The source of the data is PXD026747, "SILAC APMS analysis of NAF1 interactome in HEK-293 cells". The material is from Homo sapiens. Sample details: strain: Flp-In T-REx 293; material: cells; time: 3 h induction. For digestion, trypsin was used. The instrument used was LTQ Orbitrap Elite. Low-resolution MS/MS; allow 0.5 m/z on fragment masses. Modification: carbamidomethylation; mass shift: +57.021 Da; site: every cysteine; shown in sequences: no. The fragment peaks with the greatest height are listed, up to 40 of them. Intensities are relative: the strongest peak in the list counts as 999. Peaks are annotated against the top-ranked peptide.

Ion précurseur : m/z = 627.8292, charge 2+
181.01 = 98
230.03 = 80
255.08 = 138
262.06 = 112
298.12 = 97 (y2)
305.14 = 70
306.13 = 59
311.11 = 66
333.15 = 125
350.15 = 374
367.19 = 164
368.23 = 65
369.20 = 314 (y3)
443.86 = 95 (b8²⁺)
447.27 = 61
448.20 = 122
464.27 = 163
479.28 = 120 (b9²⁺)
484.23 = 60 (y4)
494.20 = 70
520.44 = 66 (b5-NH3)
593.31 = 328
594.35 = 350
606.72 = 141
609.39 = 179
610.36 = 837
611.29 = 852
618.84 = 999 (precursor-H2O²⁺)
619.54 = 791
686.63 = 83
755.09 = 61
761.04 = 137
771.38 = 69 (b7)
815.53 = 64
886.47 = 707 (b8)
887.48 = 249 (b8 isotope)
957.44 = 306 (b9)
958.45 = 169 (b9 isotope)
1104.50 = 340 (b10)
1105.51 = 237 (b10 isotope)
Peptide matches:
* R(+6.02)PGYGAYDAFK(+4.03)	very strong, 99%
Molecular formula: C52[13C]6H77[2H]4N15O16
Calculated monoisotopic mass: 1253.6438 Da
Explained intensity: 41%
Backbone bonds with an ion: 4 of 10
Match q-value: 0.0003
Protein: Eukaryotic translation initiation factor 2 subunit 1 (EIF2S1, P05198)
Protein's organism: Homo sapiens
Measured neutral mass: 1253.644 Da